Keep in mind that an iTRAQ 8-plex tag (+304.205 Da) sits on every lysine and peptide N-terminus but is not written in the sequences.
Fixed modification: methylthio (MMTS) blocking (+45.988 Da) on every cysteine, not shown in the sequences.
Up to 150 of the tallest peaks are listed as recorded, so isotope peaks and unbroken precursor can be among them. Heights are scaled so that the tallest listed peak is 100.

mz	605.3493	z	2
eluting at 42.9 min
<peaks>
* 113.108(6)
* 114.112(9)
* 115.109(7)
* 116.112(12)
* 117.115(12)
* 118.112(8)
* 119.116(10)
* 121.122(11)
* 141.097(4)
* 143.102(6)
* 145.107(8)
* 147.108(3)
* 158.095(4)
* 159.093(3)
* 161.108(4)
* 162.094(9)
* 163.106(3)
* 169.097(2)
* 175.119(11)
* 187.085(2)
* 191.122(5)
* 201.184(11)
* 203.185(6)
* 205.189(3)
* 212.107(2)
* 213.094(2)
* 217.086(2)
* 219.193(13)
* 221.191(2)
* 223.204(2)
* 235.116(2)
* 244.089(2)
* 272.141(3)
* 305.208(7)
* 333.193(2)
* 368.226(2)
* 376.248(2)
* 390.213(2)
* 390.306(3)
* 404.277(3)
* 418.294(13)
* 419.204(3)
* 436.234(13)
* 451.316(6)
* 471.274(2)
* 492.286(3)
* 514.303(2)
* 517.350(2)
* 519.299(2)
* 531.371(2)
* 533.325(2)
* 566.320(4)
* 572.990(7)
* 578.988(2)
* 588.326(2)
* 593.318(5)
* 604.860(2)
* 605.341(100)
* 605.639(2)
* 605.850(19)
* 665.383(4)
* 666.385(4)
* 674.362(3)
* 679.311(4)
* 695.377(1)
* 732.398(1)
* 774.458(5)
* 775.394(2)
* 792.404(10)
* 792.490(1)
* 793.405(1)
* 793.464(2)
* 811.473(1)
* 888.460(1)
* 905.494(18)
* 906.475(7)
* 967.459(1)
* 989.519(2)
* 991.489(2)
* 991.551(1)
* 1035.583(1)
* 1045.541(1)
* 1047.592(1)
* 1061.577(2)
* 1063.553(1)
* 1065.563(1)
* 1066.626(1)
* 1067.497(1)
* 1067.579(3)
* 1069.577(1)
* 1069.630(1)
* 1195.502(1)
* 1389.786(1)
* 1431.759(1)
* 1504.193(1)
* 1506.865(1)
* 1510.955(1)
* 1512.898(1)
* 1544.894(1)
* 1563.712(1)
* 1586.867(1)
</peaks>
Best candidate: LLQDFNR - likely
Measured neutral mass: 1208.684 Da
Peak labels: tag reporter at 113.108, tag reporter at 114.112, tag reporter at 115.109, tag reporter at 116.112, tag reporter at 117.115, tag reporter at 118.112, tag reporter at 119.116, tag reporter at 121.122, y_1-NH3 at 158.095, y_1 at 175.119, a_1 at 390.306, b_1 at 418.294, y_3-NH3 at 419.204, y_3 at 436.234, b_2 at 531.371, y_5 at 679.311, b_4 at 774.458, y_6 at 792.404, y_6 13C at 793.405, b_6 at 1035.583

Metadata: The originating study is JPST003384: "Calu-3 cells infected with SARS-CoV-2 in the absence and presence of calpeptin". The sample under study is from Homo sapiens. Sample details: strain: Calu-3; material: cells. Digest: trypsin. Mass spectrometer used: TripleTOF 5600.